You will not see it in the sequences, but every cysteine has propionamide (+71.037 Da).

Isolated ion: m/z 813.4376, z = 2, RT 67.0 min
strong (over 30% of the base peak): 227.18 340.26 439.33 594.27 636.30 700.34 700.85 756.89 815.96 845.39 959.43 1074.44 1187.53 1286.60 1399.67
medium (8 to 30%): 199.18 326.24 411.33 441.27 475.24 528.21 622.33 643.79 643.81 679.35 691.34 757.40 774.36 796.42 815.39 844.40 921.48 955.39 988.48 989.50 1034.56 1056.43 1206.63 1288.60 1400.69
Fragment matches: y5 = 636.30, y7 +AH = 844.40, y8 +D = 959.43, y9 +D = 1074.44, y10 +I = 1187.53, y10(2+) = 594.27, y11 +V = 1286.60, y11(2+) = 643.81, y12 +L = 1399.67, y12(2+) = 700.34, y13(2+) +L = 756.89, b2 +IL = 227.18, b3 +L = 340.26, b4 +V = 439.33, b11 = 1206.63, y9-18 = 1056.43, y12-18(2+) = 691.34, a4 = 411.33, internal LLV = 326.24, y12(2+) 13C = 700.85
Leading candidate: ILLVIDDAHTDWSK
Assignment confidence: almost certain, 99%
Modifications: none; Formula: C74H116N18O23; Calculated monoisotopic mass: 1624.8461 Da; Precursor error: +9.0 ppm; Matched intensity: 70%; Cleavages seen: 9 of 13; From protein: Synapsin-3 (SYN3, O14994); Organism: Homo sapiens; Order not shown by the fragments: A8-H9, T10-D11, W12-K14

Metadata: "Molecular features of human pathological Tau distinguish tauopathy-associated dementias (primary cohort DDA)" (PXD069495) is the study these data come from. The sample was sourced from Homo sapiens. Conditions of this sample: material: cerebral cortex; clinical group: chronic traumatic encephalopathy; extract: sarkosyl-insoluble fraction. Proteins were digested with trypsin. Source instrument: timsTOF Pro.